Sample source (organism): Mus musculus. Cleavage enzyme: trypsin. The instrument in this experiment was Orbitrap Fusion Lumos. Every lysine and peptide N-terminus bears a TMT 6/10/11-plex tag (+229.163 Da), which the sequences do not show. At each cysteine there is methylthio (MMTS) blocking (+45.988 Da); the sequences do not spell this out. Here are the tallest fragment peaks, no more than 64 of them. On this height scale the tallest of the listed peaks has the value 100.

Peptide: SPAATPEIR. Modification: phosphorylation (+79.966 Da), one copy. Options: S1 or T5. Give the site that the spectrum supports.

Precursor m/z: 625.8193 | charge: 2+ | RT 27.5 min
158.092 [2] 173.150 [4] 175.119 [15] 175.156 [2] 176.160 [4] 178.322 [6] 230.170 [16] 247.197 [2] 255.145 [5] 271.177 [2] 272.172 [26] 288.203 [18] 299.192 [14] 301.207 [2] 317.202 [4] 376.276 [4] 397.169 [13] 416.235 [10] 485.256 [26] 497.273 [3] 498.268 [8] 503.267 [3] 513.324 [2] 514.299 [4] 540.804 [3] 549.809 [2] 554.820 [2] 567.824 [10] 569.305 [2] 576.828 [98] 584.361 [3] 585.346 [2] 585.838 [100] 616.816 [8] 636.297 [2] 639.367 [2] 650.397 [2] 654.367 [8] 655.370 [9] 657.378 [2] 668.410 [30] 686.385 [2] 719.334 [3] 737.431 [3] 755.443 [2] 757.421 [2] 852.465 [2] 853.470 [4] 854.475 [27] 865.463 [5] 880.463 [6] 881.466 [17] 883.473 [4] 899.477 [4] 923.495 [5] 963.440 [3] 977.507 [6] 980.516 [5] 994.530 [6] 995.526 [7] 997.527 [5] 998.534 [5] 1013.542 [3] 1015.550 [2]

Modified at S1: S(+79.97)PAATPEIR. S1, not T5, is consistent with b1 at 397.169, y6 at 686.385 and y8 at 854.475.

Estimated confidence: 0.99
Marked peaks:
* 175.119 = y1
* 288.203 = y2
* 514.299 = y4
* 686.385 = y6
* 757.421 = y7
* 854.475 = y8
* 397.169 = b1
* 636.297 = b4
* 963.440 = b7
* 158.092 = y1-NH3
* 271.177 = y2-NH3
* 497.273 = y4-NH3
* 639.367 = b5-H3PO4
* 719.334 = b5-H2O
* 865.463 = b7-H3PO4
* 576.828 = precursor-H3PO4 2+
* 616.816 = precursor-H2O 2+
* 230.170 = tag ion